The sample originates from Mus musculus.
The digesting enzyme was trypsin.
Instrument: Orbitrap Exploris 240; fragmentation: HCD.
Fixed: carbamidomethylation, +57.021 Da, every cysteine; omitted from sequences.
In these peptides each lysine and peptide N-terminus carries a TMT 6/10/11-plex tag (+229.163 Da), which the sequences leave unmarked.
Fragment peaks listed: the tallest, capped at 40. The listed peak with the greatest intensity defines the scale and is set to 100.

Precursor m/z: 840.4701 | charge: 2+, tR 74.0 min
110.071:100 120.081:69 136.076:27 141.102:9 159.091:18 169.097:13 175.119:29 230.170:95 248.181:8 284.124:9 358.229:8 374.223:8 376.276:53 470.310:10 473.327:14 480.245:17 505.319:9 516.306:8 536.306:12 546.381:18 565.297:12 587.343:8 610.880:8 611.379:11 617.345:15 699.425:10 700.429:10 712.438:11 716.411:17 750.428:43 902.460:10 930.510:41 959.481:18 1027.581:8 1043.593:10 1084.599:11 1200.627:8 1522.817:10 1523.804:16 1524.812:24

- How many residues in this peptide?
  Length: 13 residues.

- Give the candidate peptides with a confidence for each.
  GSGSVVVDLLYWR [0.99]

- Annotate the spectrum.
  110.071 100 ?
120.081 69 ?
136.076 27 imm. Y
141.102 9 ?
159.091 18 imm. W
169.097 13 ?
175.119 29 y1
230.170 95 cleaved tag
248.181 8 ?
284.124 9 ?
358.229 8 ?
374.223 8 b2
376.276 53 ?
470.310 10 ?
473.327 14 ?
480.245 17 ?
505.319 9 ?
516.306 8 ?
536.306 12 ?
546.381 18 ?
565.297 12 ?
587.343 8 ?
610.880 8 ?
611.379 11 ?
617.345 15 b5
699.425 10 ?
700.429 10 ?
712.438 11 ?
716.411 17 b6
750.428 43 y5
902.460 10 ?
930.510 41 b8
959.481 18 ?
1027.581 8 ?
1043.593 10 b9
1084.599 11 ?
1200.627 8 ?
1522.817 10 ?
1523.804 16 ?
1524.812 24 ?

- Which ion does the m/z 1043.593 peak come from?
  The annotation at m/z 1043.593 is b9, which stands for the first 9 residues (GSGSVVVDL), charge 1+.

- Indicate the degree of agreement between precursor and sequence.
  theoretical_mz=840.4695; error=+0.7 ppm.

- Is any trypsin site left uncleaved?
  Count: 0.